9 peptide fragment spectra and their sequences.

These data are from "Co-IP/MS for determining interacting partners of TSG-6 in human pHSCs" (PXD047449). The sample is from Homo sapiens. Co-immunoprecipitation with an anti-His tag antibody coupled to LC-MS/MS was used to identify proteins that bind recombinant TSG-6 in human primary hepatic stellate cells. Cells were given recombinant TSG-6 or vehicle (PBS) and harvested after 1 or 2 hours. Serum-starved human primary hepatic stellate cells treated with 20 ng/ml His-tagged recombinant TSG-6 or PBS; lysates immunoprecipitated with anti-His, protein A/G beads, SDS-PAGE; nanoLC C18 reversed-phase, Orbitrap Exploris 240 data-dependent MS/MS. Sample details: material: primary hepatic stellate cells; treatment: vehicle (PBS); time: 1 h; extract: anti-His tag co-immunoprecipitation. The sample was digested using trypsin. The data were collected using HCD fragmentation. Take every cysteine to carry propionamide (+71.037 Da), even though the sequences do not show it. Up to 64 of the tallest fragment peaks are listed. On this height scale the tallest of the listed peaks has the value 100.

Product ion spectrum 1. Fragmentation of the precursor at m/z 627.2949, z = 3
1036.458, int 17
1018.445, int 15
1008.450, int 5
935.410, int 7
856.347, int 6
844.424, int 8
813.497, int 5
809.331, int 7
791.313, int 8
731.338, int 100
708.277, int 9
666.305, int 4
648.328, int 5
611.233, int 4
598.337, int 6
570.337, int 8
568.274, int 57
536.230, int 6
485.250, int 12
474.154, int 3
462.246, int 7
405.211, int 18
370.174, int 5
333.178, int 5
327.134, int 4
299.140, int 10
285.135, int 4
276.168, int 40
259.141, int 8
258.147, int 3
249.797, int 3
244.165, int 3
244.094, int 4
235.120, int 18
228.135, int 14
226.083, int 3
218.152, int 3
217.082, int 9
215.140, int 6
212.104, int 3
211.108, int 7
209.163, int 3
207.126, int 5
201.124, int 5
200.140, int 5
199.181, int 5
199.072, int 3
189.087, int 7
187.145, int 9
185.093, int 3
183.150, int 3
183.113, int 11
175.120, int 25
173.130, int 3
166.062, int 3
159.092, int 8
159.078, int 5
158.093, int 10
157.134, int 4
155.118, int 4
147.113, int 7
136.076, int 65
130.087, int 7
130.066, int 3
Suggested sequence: LNPHWDGDTIYYETR - firm, 99%
Mods: none; Calculated monoisotopic mass: 1878.8537 Da; Order not shown by the fragments: L1-N2, P3-H4, D6-D8
Ions assigned:
136.076 → immonium Y
158.093 → y(1)-NH3
159.092 → immonium W
175.120 → y(1)
187.145 → internal-TI-CO
189.087 → internal-DT-CO
199.072 → internal-DT-H2O
200.140 → a(2)
207.126 → internal-PH-CO
211.108 → b(2)-NH3
212.104 → internal-NP
215.140 → internal-TI
217.082 → internal-DT
228.135 → b(2)
235.120 → internal-PH
259.141 → y(2)-NH3
276.168 → y(2)
299.140 → internal-YY-CO
327.134 → internal-YY
405.211 → y(3)
462.246 → b(4)
536.230 → internal-PHWD
568.274 → y(4)
648.328 → b(5)
708.277 → internal-PHWDGD
731.338 → y(5)
844.424 → y(6)
935.410 → b(8)
1008.450 → a(9)
1018.445 → b(9)-H2O
1036.458 → b(9)

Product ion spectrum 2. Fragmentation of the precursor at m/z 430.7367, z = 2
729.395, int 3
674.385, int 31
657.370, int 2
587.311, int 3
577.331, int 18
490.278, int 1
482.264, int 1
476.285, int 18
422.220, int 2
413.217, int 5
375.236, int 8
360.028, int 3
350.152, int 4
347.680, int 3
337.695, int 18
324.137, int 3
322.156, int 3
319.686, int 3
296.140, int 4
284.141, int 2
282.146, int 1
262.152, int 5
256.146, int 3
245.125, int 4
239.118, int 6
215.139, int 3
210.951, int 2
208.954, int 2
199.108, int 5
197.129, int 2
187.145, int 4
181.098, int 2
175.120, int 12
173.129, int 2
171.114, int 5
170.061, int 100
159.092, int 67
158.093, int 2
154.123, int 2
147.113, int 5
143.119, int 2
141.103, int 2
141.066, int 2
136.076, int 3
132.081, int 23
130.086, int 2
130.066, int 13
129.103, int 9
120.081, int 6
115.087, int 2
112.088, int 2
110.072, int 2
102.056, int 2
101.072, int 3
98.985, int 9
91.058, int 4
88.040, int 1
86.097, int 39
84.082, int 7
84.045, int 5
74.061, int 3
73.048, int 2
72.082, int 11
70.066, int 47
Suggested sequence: WPTTLSR - firm, 99%
Mods: none; Calculated monoisotopic mass: 859.4552 Da; Order not shown by the fragments: none
Ions assigned:
70.066 → immonium P
74.061 → immonium T
86.097 → immonium L/I
112.088 → immonium R-NH3
158.093 → y(1)-NH3
159.092 → immonium W
171.114 → internal-PT-CO
175.120 → y(1)
181.098 → internal-PT-H2O
187.145 → internal-TL-CO
197.129 → internal-TL-H2O
199.108 → internal-PT
215.139 → internal-TL
245.125 → y(2)-NH3
256.146 → a(2)
262.152 → y(2)
284.141 → b(2)
337.695 → y(6) 2+
375.236 → y(3)
422.220 → parent-NH3 2+
476.285 → y(4)
577.331 → y(5)
674.385 → y(6)

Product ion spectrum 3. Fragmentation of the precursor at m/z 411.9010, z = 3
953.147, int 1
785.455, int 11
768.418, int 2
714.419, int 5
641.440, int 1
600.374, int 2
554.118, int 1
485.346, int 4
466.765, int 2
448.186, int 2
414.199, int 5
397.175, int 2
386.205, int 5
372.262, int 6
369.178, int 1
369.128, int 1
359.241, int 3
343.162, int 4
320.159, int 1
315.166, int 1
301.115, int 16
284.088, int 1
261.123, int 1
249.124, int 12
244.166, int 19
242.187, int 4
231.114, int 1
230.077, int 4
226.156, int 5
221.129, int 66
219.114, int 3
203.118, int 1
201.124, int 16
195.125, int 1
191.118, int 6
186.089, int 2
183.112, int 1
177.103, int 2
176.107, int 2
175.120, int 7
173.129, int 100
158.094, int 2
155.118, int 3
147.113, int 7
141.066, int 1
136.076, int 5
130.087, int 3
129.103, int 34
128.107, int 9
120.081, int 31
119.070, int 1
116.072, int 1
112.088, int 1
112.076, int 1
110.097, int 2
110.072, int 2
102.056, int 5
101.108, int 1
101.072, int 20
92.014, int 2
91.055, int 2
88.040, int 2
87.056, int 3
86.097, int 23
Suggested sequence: TVTFANDLKPK - firm, 99%
Mods: none; Calculated monoisotopic mass: 1232.6765 Da; Order not shown by the fragments: T1-V2
Ions assigned:
86.097 → immonium L/I
87.056 → immonium N
88.040 → immonium D
101.108 → immonium K
120.081 → immonium F
129.103 → y(1)-H2O
130.087 → y(1)-NH3
147.113 → y(1)
158.094 → internal-AN-CO
173.129 → a(2)
183.112 → b(2)-H2O
186.089 → internal-AN
191.118 → internal-FA-CO
201.124 → b(2)
219.114 → internal-FA
221.129 → internal-TF-CO
226.156 → y(2)-H2O
230.077 → internal-ND
231.114 → internal-TF-H2O
242.187 → internal-LK
244.166 → y(2)
249.124 → internal-TF
301.115 → internal-AND
320.159 → internal-TFA
343.162 → internal-NDL
372.262 → y(3)
414.199 → internal-ANDL
448.186 → internal-FAND
466.765 → y(8) 2+
485.346 → y(4)
600.374 → y(5)
714.419 → y(6)
785.455 → y(7)

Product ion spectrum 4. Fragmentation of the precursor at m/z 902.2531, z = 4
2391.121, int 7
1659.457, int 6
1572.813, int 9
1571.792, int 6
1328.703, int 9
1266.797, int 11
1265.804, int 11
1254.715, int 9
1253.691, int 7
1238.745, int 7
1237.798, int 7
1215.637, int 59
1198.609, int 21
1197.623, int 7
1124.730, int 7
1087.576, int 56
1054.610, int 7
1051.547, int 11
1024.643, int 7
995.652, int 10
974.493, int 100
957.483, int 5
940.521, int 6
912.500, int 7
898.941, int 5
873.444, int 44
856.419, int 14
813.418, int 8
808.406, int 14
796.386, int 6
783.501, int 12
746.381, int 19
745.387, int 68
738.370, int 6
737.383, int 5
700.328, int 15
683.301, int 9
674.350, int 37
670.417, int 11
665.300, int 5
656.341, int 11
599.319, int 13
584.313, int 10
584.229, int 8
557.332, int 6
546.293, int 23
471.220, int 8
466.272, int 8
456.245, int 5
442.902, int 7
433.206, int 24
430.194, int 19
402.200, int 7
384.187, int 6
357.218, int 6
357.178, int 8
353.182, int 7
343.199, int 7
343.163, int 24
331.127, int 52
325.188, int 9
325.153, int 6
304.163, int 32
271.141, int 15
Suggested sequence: SDQVNGVLVLSLLDKIIGAVDQIQLTQAQLEER - good, 90%
Mods: none; Calculated monoisotopic mass: 3604.9676 Da; Order not shown by the fragments: S1-Q3, N5-V7, V9-V20, D21-I23, E32-R33
Ions assigned:
271.141 → internal-VNG
304.163 → y(2)
325.188 → internal-QLT-H2O
331.127 → b(3)
343.163 → internal-DQV
343.199 → internal-QLT
357.178 → internal-DQI
402.200 → a(4)
430.194 → b(4)
433.206 → y(3)
456.245 → internal-VDQI
546.293 → y(4)
584.229 → b(6)-NH3
599.319 → y(10)-H2O 2+
656.341 → y(5)-H2O
674.350 → y(5)
683.301 → b(7)-NH3
700.328 → b(7)
745.387 → y(6)
796.386 → b(8)-NH3
813.418 → b(8)
856.419 → y(7)-NH3
873.444 → y(7)
974.493 → y(8)
1087.576 → y(9)
1197.623 → y(10)-H2O
1198.609 → y(10)-NH3
1215.637 → y(10)
1571.792 → y(13)

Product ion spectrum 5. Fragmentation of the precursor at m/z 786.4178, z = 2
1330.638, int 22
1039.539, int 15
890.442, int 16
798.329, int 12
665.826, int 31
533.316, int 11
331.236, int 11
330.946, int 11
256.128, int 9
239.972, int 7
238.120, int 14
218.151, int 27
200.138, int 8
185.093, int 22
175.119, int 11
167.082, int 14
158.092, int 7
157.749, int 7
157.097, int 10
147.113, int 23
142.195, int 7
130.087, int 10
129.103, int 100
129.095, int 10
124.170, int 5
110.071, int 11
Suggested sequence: KLPSAGQGANDMALAK - good, 90%
Mods: none; Calculated monoisotopic mass: 1570.8137 Da; Order not shown by the fragments: K1-L2, P3-Q7, G8-D11, M12-A13
Ions assigned:
129.103 → y(1)-H2O
130.087 → y(1)-NH3
147.113 → y(1)
200.138 → y(2)-H2O
218.151 → y(2)
238.120 → internal-PSA-H2O
256.128 → internal-PSA
331.236 → y(3)
533.316 → y(5)
665.826 → y(14) 2+
890.442 → y(9)
1330.638 → y(14)

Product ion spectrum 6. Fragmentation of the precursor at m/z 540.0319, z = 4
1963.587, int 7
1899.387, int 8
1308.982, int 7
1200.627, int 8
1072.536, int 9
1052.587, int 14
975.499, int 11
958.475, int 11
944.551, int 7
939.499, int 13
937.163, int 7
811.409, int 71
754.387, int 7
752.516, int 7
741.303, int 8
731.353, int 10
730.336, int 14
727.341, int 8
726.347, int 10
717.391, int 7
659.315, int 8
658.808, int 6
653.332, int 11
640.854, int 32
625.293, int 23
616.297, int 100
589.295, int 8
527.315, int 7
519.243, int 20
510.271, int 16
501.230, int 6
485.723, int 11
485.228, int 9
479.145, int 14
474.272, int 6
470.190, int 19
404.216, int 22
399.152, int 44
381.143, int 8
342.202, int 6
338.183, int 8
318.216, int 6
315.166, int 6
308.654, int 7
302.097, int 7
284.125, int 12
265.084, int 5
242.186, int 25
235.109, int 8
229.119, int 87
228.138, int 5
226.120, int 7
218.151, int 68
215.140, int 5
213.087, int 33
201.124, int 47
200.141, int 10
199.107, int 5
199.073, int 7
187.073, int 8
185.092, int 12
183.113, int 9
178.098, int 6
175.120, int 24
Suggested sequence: VELKGTVRPANDFNPDADAK - good, 90%
Mods: none; Calculated monoisotopic mass: 2156.0862 Da; Order not shown by the fragments: V1-E2, K4-G5, T6-D12, A17-D18, A19-K20
Ions assigned:
185.092 → internal-PD-CO
187.073 → internal-DA
200.141 → y(2)-H2O
201.124 → a(2)
213.087 → internal-PD
218.151 → y(2)
229.119 → b(2)
242.186 → internal-LK
284.125 → internal-PDA
302.097 → internal-DAD
308.654 → y(6) 2+
315.166 → y(3)-H2O
342.202 → b(3)
399.152 → internal-PDAD
404.216 → y(4)
470.190 → internal-PDADA
501.230 → y(5)-H2O
519.243 → y(5)
527.315 → b(5)
616.297 → y(6)
640.854 → b(12) 2+
730.336 → y(7)

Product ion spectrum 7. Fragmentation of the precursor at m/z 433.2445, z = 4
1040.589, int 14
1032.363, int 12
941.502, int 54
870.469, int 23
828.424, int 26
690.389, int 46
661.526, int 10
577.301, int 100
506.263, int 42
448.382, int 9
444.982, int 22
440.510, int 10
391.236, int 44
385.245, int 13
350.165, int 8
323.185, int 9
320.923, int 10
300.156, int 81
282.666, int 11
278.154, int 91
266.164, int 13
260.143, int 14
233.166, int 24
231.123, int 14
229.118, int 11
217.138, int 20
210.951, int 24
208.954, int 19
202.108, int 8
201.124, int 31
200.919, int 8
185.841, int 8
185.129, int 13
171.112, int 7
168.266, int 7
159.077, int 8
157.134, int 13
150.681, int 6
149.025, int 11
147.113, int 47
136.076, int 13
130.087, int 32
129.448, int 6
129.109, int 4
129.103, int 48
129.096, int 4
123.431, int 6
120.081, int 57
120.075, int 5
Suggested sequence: KHMVFLGGAVLADIMK - firm, 99%
Mods: none; Calculated monoisotopic mass: 1728.9419 Da; Order not shown by the fragments: K1-H2, M3-G8
Ions assigned:
120.081 → immonium F
129.103 → y(1)-H2O
130.087 → y(1)-NH3
147.113 → y(1)
157.134 → internal-LA-CO
171.112 → internal-LG
185.129 → internal-LA
201.124 → internal-DI-CO
229.118 → internal-DI
260.143 → y(2)-H2O
266.164 → b(2)
278.154 → y(2)
300.156 → internal-LAD
391.236 → y(3)
506.263 → y(4)
577.301 → y(5)
690.389 → y(6)
870.469 → b(8)
941.502 → b(9)
1040.589 → b(10)

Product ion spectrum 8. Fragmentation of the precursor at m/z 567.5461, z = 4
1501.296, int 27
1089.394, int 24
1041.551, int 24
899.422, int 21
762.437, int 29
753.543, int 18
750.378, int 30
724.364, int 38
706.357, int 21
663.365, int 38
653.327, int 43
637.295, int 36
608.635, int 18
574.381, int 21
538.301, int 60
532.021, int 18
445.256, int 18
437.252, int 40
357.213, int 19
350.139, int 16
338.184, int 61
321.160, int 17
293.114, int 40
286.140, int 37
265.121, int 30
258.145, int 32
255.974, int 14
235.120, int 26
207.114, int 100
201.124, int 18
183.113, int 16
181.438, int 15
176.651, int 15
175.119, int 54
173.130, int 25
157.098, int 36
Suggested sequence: GVSFYEVPPHLFAVADTVYR - good, 90%
Mods: none; Calculated monoisotopic mass: 2266.1423 Da; Order not shown by the fragments: G1-V2, S3-V14
Ions assigned:
157.098 → b(2)
175.119 → y(1)
286.140 → internal-VAD
321.160 → y(2)-NH3
338.184 → y(2)
437.252 → y(3)
445.256 → internal-PPHL
538.301 → y(4)
653.327 → y(5)
663.365 → internal-PPHLFA
706.357 → y(6)-H2O
724.364 → y(6)

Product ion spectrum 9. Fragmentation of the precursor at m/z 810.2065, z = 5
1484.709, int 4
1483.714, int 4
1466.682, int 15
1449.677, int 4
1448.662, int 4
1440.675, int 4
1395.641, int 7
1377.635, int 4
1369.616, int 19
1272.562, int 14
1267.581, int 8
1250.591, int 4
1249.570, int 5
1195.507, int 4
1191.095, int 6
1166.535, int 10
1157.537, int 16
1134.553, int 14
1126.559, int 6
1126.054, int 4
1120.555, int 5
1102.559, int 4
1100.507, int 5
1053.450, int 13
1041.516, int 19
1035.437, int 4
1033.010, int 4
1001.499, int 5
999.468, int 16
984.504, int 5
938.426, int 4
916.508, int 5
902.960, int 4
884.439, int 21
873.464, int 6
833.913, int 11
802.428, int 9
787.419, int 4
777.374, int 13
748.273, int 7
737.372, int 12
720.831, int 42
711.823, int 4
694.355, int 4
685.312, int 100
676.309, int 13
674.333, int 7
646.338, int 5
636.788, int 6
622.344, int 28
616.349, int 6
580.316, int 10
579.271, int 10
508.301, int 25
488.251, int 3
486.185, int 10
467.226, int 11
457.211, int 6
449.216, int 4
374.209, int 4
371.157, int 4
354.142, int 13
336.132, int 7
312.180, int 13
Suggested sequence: ESHLLNDEDLTQAKPIYGGWLLLAPDGTDFDNPVHR - firm, 99%
Mods: none; Calculated monoisotopic mass: 4045.9810 Da; Order not shown by the fragments: E1-H3, D7-E8, K14-I16, Y17-G19, P33-V34, H35-R36
Ions assigned:
312.180 → y(2)
336.132 → b(3)-H2O
354.142 → b(3)
371.157 → internal-PDGT
374.209 → internal-PIY
449.216 → b(4)-H2O
457.211 → y(12) 3+
467.226 → b(4)
486.185 → internal-PDGTD
488.251 → internal-PIYGG
508.301 → y(4)
579.271 → y(10) 2+
580.316 → b(5)
622.344 → y(5)
636.788 → y(11) 2+
674.333 → internal-PIYGGW
676.309 → y(12)-H2O 2+
685.312 → y(12) 2+
694.355 → b(6)
711.823 → y(13)-H2O 2+
720.831 → y(13) 2+
737.372 → y(6)
777.374 → y(14) 2+
833.913 → y(15) 2+
884.439 → y(7)
902.960 → b(16) 2+
938.426 → b(8)
999.468 → y(8)
1033.010 → b(19)-NH3 2+
1035.437 → b(9)-H2O
1041.516 → b(19) 2+
1053.450 → b(9)
1100.507 → y(9)
1134.553 → b(20) 2+
1157.537 → y(10)
1166.535 → b(10)
1191.095 → b(21) 2+
1249.570 → b(11)-H2O
1267.581 → b(11)
1272.562 → y(11)
1369.616 → y(12)
1377.635 → b(12)-H2O
1395.641 → b(12)
1448.662 → b(13)-H2O
1449.677 → b(13)-H2O iso1
1466.682 → b(13)